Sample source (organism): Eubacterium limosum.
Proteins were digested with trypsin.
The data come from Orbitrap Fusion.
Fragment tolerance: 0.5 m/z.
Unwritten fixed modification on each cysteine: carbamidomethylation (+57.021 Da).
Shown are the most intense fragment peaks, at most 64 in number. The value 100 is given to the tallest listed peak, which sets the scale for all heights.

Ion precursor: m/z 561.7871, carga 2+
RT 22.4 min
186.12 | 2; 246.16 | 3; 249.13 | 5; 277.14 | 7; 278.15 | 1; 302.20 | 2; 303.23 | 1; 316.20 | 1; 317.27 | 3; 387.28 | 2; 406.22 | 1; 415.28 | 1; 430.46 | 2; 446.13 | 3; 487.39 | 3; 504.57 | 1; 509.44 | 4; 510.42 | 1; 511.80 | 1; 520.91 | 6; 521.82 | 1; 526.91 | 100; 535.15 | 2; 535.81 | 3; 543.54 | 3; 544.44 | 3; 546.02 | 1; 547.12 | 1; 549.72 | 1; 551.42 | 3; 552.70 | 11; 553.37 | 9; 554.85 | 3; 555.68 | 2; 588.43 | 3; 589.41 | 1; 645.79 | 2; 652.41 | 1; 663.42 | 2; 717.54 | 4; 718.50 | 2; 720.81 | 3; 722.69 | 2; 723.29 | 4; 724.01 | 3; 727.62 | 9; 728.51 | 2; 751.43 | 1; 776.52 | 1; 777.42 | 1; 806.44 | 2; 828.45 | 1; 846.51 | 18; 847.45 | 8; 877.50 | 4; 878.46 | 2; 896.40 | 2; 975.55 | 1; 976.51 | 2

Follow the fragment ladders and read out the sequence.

From precursor m/z 561.7871 and charge 2+, the neutral mass comes to 1121.560 Da.

Here is the y series, read from the C-terminus and starting from water plus a proton (19.018):
y2 246.16: +227.14 = possibly A + R, or K/Q + V, or L/I + N
y3 317.27: +71.11 = A
y5 487.39: +170.12 = possibly A + V, or G + L/I
y6 588.43: +101.04 = T
y7 717.54: +129.11 = E
y8 846.51: +128.97 = E
Step from the last y ion to MH+: 276.06 = possibly E + F, or E + M(+15.99), or L/I + Y

Stepping through the b ions from the N-terminus, beginning from a proton (1.007):
b2 277.14: +276.13 = possibly E + F, or E + M(+15.99), or L/I + Y
b4 535.15: +258.01 = tentatively E + E
b? 877.50: +342.35 = possibly R + W
b? 976.51: +99.01 = V
MH+ minus water minus the last b ion: 128.05 = K/Q

From these steps alone: <276.13>EET<170.12>AV(K/Q).

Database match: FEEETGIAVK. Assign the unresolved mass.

- FE: calculated 276.111, observed 276.13
- GI: calculated 170.106, observed 170.12
Whole peptide: calculated 1121.560 Da, measured 1121.560.

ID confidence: 99%
Peak annotations: y2 at 246.16, a2 at 249.13, b2 at 277.14, y3 at 317.27, y5 at 487.39, b4 at 535.15, prec-H2O++ at 552.70, y6 at 588.43, y6 iso1 at 589.41, y7 at 717.54, y7 iso1 at 718.50, y8 at 846.51, y8 iso1 at 847.45, b8 at 877.50, b8 iso1 at 878.46, b9 at 976.51